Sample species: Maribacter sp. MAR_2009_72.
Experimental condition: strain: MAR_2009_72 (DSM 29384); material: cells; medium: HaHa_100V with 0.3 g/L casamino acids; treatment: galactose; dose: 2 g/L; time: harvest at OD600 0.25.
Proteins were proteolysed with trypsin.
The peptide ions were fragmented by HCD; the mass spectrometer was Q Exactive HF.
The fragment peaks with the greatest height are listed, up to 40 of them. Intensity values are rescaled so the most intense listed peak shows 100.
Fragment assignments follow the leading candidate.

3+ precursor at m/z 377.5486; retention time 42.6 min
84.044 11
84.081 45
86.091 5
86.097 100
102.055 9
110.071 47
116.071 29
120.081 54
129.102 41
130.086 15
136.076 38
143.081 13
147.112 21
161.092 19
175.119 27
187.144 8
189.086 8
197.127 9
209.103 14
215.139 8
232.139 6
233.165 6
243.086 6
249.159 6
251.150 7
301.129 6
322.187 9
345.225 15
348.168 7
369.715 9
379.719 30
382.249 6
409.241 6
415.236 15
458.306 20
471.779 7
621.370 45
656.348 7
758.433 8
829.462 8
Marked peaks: y(1)+ = 175.119 | y(2)+ = 232.139 | y(3)+ = 345.225 | y(4)+ = 458.306 | y(5)+ = 621.370 | y(6)+ = 758.433 | y(6)++ = 379.719 | y(7)+ = 829.462 | y(7)++ = 415.236 | y(8)++ = 471.779 | b(2)+ = 189.086 | a(2)+ = 161.092 | int TI-CO = 187.144 | int TI-H2O = 197.127 | int AH = 209.103 | int TI = 215.139 | int HY = 301.129 | int IAH = 322.187 | immonium L/I = 86.097 | immonium H = 110.071 | immonium Y = 136.076
Putative peptide: STIAHYILGR
Reliability: secure
Modified residues: none
Mass error: -0.4 ppm
Matched intensity: 60%
Bonds covered: 8 of 9